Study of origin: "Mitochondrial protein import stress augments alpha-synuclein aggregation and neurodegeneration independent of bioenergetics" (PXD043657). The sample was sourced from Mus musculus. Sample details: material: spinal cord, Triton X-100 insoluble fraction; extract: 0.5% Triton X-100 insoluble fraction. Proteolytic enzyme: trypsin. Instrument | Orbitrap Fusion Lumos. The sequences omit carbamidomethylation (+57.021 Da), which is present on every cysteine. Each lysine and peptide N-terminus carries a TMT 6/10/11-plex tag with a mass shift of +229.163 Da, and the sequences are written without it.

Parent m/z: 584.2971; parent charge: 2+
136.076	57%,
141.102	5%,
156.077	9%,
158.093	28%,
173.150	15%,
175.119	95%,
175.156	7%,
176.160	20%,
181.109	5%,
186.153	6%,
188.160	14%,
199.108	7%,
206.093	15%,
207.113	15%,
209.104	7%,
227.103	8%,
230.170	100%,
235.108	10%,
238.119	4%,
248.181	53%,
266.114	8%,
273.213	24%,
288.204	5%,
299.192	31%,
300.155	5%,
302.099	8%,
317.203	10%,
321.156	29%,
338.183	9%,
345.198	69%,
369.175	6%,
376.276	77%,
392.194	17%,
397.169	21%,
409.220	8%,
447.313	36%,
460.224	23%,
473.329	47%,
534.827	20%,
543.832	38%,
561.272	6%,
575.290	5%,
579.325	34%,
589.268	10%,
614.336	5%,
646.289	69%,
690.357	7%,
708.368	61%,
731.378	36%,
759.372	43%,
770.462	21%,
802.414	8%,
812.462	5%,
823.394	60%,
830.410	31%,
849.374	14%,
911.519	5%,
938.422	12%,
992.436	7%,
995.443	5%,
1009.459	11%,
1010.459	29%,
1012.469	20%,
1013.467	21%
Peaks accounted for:
230.170 cleaved tag
175.119 y1
345.198 b1
646.289 b4
708.368 y6
823.394 y7
136.076 immonium Y
759.372 b5
731.378 a5
579.325 y5
830.410 b6
321.156 y2-NH3
158.093 y1-NH3
460.224 b2
392.194 y3-NH3
207.113 internal AY-CO
317.203 a1
235.108 internal AY
589.268 b3
338.183 y2
302.099 internal DEG
409.220 y3
802.414 a6
690.357 y6-H2O
561.272 a3
300.155 internal EGI
575.290 precursor-H2O^2+
Peptide candidates: {"N(+0.98)DEGIAYR": "firm"}
Modifications: deamidation on N1
Molecular formula: C47[13C]4H79N12[15N]O18
Calculated mass: 1166.5771 Da
Precursor error: +2.2 ppm
Matched intensity: 57%
Backbone bonds with an ion: 7 of 7
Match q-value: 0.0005
Protein: Peroxiredoxin-2 (Prdx2, Q61171)
Protein positions: 120-127
Taxon: Mus musculus
Neutral mass: 1166.580 Da
Order not fixed by the main ion series: none